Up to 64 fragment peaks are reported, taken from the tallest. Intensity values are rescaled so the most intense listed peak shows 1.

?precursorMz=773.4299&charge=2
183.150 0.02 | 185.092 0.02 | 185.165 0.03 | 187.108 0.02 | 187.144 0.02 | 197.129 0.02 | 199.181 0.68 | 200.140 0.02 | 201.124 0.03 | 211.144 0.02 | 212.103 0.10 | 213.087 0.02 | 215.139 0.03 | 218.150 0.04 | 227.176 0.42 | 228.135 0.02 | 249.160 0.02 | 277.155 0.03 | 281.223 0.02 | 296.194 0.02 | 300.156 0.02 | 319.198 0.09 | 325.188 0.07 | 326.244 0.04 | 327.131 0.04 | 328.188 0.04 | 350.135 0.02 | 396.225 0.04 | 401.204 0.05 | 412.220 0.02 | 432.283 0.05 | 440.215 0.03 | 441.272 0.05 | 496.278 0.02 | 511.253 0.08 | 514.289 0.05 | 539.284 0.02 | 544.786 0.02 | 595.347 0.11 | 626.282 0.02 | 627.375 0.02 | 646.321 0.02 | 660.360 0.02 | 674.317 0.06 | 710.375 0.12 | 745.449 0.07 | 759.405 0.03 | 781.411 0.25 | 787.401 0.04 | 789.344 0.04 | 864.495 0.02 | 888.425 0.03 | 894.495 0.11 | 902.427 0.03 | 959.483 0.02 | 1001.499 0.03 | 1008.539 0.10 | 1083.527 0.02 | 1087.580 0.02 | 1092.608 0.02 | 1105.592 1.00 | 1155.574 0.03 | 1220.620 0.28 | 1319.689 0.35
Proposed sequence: LIVDPNIADYITAK (99%)
PTMs: none
Chemical formula: C71H116N16O22
Bond coverage: 11 of 13
Measured neutral mass: 1544.845 Da
Ions assigned: [(218.150, "y2"), (319.198, "y3"), (432.283, "y4"), (595.347, "y5"), (710.375, "y6"), (781.411, "y7"), (894.495, "y8"), (1008.539, "y9"), (1105.592, "y10"), (1220.620, "y11"), (1319.689, "y12"), (227.176, "b2"), (326.244, "b3"), (441.272, "b4"), (200.140, "y2-H2O"), (201.124, "y2-NH3"), (1087.580, "y10-H2O"), (544.786, "y10-NH3 2+"), (199.181, "a2"), (185.092, "DP-CO internal"), (187.144, "IT-CO internal"), (197.129, "IT-H2O internal"), (212.103, "PN internal"), (213.087, "DP internal"), (215.139, "IT internal"), (228.135, "NI internal"), (249.160, "YI-CO internal"), (277.155, "YI internal"), (300.156, "IAD internal"), (325.188, "PNI internal"), (327.131, "DPN internal"), (328.188, "IVD internal"), (350.135, "ADY internal"), (396.225, "PNIA internal"), (440.215, "DPNI internal"), (511.253, "PNIAD internal"), (674.317, "PNIADY internal")]

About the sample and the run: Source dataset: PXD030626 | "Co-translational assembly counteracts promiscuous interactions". Organism(s): Saccharomyces cerevisiae. Sample details: material: affinity pull-down eluate. Enzyme: trypsin. Note that the instrument was Orbitrap Fusion Lumos. Fragments with a clear isotope pattern were recalculated as singly charged ions.